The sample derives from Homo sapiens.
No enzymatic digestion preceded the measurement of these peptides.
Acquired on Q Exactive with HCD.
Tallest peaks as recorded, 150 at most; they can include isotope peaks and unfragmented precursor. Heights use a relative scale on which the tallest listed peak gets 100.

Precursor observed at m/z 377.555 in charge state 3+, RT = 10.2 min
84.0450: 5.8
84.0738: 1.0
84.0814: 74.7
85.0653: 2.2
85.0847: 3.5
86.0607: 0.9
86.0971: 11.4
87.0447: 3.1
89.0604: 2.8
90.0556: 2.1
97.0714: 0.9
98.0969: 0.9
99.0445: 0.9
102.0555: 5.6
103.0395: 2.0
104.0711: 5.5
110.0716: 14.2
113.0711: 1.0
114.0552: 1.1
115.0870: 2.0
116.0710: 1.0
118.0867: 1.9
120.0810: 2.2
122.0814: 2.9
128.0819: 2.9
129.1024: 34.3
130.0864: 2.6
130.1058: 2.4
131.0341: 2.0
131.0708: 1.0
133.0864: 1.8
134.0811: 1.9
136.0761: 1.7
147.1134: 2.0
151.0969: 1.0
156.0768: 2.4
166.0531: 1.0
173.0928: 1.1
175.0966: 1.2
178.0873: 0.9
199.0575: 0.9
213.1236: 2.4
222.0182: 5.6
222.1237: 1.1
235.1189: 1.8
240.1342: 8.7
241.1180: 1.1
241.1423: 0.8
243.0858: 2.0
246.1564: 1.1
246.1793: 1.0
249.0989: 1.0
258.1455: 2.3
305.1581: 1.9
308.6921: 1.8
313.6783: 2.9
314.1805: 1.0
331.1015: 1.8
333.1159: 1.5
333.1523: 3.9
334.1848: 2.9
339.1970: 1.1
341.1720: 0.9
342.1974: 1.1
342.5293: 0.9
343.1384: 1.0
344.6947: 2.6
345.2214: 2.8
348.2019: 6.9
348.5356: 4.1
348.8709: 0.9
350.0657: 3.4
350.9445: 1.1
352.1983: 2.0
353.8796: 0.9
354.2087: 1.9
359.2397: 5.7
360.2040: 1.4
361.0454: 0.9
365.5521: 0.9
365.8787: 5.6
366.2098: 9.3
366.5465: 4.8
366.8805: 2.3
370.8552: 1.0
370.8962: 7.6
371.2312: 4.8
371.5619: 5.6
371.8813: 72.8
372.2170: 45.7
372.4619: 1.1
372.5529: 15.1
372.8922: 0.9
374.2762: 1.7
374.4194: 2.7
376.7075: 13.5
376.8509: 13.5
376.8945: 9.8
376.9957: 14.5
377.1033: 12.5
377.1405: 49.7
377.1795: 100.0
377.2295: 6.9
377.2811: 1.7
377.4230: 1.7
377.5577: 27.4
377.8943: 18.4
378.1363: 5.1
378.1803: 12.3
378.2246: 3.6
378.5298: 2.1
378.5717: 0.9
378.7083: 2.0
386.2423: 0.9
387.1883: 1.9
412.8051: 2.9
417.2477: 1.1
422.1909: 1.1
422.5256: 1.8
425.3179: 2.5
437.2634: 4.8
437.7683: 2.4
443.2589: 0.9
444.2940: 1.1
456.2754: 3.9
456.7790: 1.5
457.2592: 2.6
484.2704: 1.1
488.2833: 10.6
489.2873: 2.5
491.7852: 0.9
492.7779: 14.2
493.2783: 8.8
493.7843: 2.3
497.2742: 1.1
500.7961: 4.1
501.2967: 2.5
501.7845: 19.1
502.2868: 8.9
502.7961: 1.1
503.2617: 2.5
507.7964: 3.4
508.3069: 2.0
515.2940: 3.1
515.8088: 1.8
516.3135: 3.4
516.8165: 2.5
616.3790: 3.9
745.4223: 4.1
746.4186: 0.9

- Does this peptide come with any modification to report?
  No, none to report.

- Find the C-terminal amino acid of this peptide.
  That is alanine (A).

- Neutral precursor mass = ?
  Evaluating 3 × (m/z − 1.00728) gives 1129.643 Da.

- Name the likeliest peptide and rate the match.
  {"KEKEKELRA": 0.99}

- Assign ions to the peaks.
  * 84.05 = Imm-E-H2O
* 84.08 = Imm-K-NH3
* 85.08 = Imm-K-NH3 M+1
* 86.10 = Imm-L/I
* 90.06 = y1
* 102.06 = Imm-E
* 240.13 = b2-H2O
* 241.12 = b2-NH3
* 246.16 = y2
* 258.15 = b2
* 308.69 = y5²⁺
* 313.68 = b5-NH3²⁺
* 314.18 = b5-NH3²⁺ M+1
* 359.24 = y3
* 371.23 = int(KEL)
* 371.88 = prec-NH3³⁺
* 372.22 = prec-NH3³⁺ M+1
* 372.55 = prec-NH3³⁺ M+2
* 377.56 = prec³⁺
* 377.89 = prec³⁺ M+1
* 386.24 = b3
* 387.19 = int(EKE)
* 437.26 = y7²⁺
* 437.77 = y7²⁺ M+1
* 443.26 = b7²⁺
* 488.28 = y4
* 489.29 = y4 M+1
* 492.78 = y8-H2O²⁺
* 493.28 = y8-H2O²⁺ M+1
* 493.78 = y8-H2O²⁺ M+2
* 497.27 = b4-H2O
* 501.78 = y8²⁺
* 502.29 = y8²⁺ M+1
* 616.38 = y5
* 745.42 = y6

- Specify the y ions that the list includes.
  y1, y2, y3, y4, y5, y6, y7 and y8.